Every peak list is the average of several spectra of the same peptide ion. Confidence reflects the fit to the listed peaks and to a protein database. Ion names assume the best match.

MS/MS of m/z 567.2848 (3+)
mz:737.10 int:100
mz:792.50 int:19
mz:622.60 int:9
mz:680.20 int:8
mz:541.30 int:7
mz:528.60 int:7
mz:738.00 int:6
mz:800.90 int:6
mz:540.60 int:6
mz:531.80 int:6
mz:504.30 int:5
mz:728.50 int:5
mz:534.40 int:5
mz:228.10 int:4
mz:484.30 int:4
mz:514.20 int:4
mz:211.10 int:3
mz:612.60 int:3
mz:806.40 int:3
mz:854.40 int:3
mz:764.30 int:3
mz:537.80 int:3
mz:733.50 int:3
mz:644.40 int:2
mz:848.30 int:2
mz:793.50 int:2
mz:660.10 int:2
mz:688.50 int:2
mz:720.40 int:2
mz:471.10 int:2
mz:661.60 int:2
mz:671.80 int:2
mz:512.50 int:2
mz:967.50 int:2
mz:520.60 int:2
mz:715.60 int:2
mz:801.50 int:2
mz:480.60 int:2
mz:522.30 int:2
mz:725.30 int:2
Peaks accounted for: 541.30: y4 | 854.40: y7 +ELA | 967.50: y8 +I | 484.30: y8 2+ | 622.60: y10 2+ +YL | 680.20: y11 2+ +D | 737.10: y12 2+ +N | 800.90: y13 2+ +Q | 228.10: b2 +VQ | 733.50: b6 | 211.10: b2-NH3
Match: VQNDYLIELAHNDR
P(correct): 0.99
PTMs: none
Formula: C73H114N22O25
Share of listed intensity explained: 59%

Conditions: Taxonomy: Schizosaccharomyces pombe. Ion dissociation was performed by CID. Expect fragment mass errors of up to 0.5 m/z.